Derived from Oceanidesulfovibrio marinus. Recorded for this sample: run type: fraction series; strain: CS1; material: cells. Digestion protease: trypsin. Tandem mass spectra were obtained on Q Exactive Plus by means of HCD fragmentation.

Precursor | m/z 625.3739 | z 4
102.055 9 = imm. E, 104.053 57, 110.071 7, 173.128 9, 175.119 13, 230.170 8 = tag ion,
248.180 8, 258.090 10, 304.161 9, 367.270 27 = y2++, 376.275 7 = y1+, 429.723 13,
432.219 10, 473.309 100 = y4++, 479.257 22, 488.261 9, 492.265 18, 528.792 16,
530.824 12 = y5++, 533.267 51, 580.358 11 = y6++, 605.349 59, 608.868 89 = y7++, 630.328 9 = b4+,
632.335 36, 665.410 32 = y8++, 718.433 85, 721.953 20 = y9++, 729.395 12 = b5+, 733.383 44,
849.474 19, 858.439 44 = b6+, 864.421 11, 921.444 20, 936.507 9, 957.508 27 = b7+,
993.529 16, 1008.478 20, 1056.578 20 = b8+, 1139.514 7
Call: [TMT6plex]-VGDEVEVVILGVDPDK[TMT6plex]K[TMT6plex]
Posterior probability: 0.99
Mods: a TMT 6/10/11-plex tag on the N-terminus, a TMT 6/10/11-plex tag on K16 and a TMT 6/10/11-plex tag on K17
Formula: C104[13C]12H195N22[15N]3O34
Precursor error: +2.1 ppm
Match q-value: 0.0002
Measured neutral mass: 2497.466 Da